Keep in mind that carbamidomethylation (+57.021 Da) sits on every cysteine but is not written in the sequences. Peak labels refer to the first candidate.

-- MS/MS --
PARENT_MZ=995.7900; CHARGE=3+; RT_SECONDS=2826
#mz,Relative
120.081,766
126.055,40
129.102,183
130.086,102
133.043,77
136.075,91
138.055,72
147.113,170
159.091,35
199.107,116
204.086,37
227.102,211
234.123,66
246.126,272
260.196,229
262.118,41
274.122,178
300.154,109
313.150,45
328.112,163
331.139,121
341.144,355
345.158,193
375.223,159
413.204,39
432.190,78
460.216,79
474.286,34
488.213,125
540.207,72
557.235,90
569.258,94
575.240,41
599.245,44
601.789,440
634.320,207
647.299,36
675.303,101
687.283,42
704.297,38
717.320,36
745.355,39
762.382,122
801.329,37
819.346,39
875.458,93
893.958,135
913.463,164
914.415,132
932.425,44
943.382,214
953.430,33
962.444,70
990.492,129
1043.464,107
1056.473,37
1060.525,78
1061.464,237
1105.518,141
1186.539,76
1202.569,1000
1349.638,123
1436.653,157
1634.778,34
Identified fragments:
y1 +K: 147.113
y2 +L: 260.196
y3 +D: 375.223
y4 +V: 474.286
y5 +C: 634.320
y6 +Q: 762.382
y7 +L: 875.458
y8 +D: 990.492
y9 +D: 1105.518
y10 +P: 1202.569
y10^2+: 601.789
y11 +F: 1349.638
y12 +S: 1436.653
y16^2+: 962.444
b2 +CL: 274.122
b3 +A: 345.158
b4 +S: 432.190
b8: 819.346
b9 +I: 932.425
b10 +E: 1061.464
y1-H2O: 129.102
y1-NH3: 130.086
y6-NH3: 745.355
y16-H2O^2+: 953.430
b8-H2O: 801.329
b9-H2O: 914.415
b10-H2O: 1043.464
a1: 133.043
a2: 246.126
internal-EP-CO: 199.107
internal-EP: 227.102
internal-NF-CO: 234.123
internal-NF: 262.118
internal-PDD: 328.112
internal-SGW: 331.139
internal-PEN: 341.144
internal-PENF: 488.213
internal-PDDLQ: 569.258
imm(F): 120.081
imm(W): 159.091
Interpretation: CLASGWGSIEPENFSFPDDLQCVDLK picked at isotope +1 (prob. 90%)
Mods: only the fixed ones; Calculated monoisotopic mass: 2983.3368 Da; Stretches of unproven order: C1-L2, G5-S8, P11-F14

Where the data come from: The sample was taken from Homo sapiens. Recorded for this sample: material: urine; clinical group: healthy; extract: protein fraction (ultrafiltration retentate, digested); fraction: fraction 3-5; method: LC-MS/MS, Q Exactive. The fragmentation method was HCD.